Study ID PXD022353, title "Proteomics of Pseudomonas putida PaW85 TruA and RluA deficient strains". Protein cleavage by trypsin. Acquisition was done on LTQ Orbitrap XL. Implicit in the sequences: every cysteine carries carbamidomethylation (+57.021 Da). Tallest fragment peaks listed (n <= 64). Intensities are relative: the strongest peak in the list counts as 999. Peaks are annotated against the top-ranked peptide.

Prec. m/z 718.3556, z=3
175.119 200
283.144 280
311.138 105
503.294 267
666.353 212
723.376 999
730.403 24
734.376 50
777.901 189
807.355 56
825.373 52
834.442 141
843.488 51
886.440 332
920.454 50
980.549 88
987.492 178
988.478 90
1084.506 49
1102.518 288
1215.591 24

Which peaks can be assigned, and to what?
175.119 y1 +R; 503.294 y4 +SQI; 666.353 y5 +Y; 723.376 y6 +G; 886.440 y7 +Y; 987.492 y8 +T; 1102.518 y9 +D; 1215.591 y10 +L; 311.138 b2 +YF; 825.373 b8; 1084.506 y9-H2O; 807.355 b8-H2O; 920.454 b9-H2O; 283.144 a2

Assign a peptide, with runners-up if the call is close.
YFEGTVAGLLDTYGYSQIR (0.99)